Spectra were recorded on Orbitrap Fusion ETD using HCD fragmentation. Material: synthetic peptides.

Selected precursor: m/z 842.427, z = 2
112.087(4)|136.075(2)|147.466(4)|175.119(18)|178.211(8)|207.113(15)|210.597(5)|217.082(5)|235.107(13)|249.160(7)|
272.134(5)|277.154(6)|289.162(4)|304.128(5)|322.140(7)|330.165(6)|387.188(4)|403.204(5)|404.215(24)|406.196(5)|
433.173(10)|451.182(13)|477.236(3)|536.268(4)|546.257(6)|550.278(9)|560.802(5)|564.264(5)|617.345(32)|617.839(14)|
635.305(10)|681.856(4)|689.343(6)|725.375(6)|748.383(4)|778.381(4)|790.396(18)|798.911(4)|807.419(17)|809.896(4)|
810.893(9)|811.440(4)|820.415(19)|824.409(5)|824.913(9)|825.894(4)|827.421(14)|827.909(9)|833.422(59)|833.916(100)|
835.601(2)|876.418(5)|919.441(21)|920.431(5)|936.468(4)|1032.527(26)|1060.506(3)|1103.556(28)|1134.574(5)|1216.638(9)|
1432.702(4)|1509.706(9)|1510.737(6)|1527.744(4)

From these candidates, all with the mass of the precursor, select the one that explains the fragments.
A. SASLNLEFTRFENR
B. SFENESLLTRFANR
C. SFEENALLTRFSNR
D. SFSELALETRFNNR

D, namely SFSELALETRFNNR. b and y ions matched to peaks: 4 for A, 7 for B, 6 for C and 19 for D.

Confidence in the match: very strong
Assignments:
112.087	imm R-NH3
175.119	y1
207.113	a2
217.082	internal SE
235.107	b2
272.134	y2-NH3
289.162	y2
304.128	b3-H2O
322.140	b3
330.165	internal SEL
403.204	y3
433.173	b4-H2O
451.182	b4
477.236	internal FSEL
536.268	a5
546.257	b5-H2O
550.278	y4
560.802	y9(2+)
564.264	b5
617.345	y10(2+)
617.839	y10(2+)+i
635.305	b6
681.856	y11(2+)
689.343	y5-NH3
725.375	y12(2+)
748.383	b7
790.396	y6-NH3
798.911	y13(2+)
807.419	y6
833.422	precursor-H2O(2+)
833.916	precursor-NH3(2+)
919.441	y7-NH3
920.431	y7-NH3+i
936.468	y7
1032.527	y8-NH3
1103.556	y9-NH3
1134.574	b10
1216.638	y10-NH3
1432.702	y12-NH3
1509.706	b13